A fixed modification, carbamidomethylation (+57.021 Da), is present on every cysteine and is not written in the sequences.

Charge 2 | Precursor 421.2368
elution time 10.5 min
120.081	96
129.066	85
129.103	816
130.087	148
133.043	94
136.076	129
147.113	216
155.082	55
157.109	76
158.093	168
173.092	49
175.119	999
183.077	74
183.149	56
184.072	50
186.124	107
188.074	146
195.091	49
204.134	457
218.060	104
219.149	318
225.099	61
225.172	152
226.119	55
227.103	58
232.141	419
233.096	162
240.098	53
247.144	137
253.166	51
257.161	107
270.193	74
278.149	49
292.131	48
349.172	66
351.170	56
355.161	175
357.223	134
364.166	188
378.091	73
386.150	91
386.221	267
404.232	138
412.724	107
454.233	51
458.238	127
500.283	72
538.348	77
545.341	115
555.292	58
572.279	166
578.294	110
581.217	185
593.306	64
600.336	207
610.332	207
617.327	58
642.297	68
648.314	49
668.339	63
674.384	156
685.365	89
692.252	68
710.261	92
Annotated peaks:
y1-H2O 157.109
y1-NH3 158.093
y1 175.119
y2 232.141
b2-NH3 253.166
b2 270.193
prec-NH3++ 412.724
int. LPQD 454.233
y5 572.279
b5-NH3 593.306
b5 610.332
y6-NH3 668.339
y6 685.365
Possible peptides:
1. RLPQDGR [high]
Precursor error: +2.9 ppm
Share of listed intensity explained: 28%
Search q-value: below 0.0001
Neutral mass: 840.459 Da

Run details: Species sampled: Moorella thermoacetica ATCC 39073. Conditions of this sample: strain: ATCC 39073. The digest was prepared with trypsin. Instrument: Orbitrap Fusion Lumos (fragmentation by HCD).